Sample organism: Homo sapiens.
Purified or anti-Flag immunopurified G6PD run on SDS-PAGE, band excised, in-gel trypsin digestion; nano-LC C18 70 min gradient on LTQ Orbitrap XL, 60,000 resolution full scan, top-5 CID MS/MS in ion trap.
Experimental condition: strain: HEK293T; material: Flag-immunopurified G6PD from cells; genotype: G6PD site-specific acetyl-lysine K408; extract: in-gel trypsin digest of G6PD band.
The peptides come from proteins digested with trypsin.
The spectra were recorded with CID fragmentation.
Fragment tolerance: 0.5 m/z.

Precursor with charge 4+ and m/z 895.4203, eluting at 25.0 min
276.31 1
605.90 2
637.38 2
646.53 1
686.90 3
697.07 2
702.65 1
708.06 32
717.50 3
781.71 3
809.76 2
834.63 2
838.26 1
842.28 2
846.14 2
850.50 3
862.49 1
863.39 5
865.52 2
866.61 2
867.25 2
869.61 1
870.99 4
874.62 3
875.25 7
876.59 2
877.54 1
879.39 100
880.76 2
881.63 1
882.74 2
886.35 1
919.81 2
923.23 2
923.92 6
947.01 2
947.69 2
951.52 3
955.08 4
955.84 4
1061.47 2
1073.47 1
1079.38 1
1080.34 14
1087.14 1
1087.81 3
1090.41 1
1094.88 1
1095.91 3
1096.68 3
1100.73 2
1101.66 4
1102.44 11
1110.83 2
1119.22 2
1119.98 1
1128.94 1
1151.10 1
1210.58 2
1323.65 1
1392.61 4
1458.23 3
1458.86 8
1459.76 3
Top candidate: DVMQNHLLQMLC(triox)LVAMEKPASTNSDDVRDEK
Reliability: 0.85
Not ruled out: none
Precursor error: +0.0 ppm | Share of listed intensity explained: 39% | Bonds covered: 5 of 30 | Protein's organism: Homo sapiens | Measured neutral mass: 3577.652 Da
Explained peaks: 717.50 (y13 2+), 947.01 (y17 2+), 951.52 (b8), 1210.58 (b10), 879.39 (b15 2+), 1061.47 (b9-H2O), 1458.23 (b26-H2O 2+)